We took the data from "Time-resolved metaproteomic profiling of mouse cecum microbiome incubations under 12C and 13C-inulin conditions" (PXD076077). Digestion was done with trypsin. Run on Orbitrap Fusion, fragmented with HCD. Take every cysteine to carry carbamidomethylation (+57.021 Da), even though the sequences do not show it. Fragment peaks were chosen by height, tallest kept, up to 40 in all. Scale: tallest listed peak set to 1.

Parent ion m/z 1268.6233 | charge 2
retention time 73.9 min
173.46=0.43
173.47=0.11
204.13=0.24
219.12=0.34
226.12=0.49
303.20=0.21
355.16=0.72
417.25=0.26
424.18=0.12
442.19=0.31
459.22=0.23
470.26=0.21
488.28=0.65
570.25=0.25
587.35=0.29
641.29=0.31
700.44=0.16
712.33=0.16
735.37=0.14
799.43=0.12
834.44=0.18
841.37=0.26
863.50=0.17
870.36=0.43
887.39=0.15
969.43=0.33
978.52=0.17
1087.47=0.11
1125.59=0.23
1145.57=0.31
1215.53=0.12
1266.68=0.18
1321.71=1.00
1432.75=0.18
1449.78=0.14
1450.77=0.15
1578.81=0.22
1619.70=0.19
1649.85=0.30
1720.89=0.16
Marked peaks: 204.13 -> y2, 226.12 -> internal-PQ, 303.20 -> y3, 355.16 -> internal-PQE, 417.25 -> y4, 442.19 -> internal-PQES, 459.22 -> internal-PVFD, 488.28 -> y5, 570.25 -> internal-PQESQ, 587.35 -> y6, 700.44 -> y7, 735.37 -> internal-PVFDYL, 863.50 -> y8, 870.36 -> b8-NH3, 887.39 -> b8, 978.52 -> y9, 1087.47 -> b10, 1125.59 -> y10, 1215.53 -> b11, 1321.71 -> y12, 1432.75 -> y13-NH3, 1449.78 -> y13, 1450.77 -> y13+i, 1578.81 -> y14, 1649.85 -> y15
Match: MVPQESQSAEQPVFDYLVANVGK
Estimated confidence: 0.99
Competing matches: none
Modified residues: none
Calculated mass: 2535.2315 Da
Explained intensity: 68%
Bond coverage: 13 of 22
Order taken from the database: M1-S8, P12-V13, G22-K23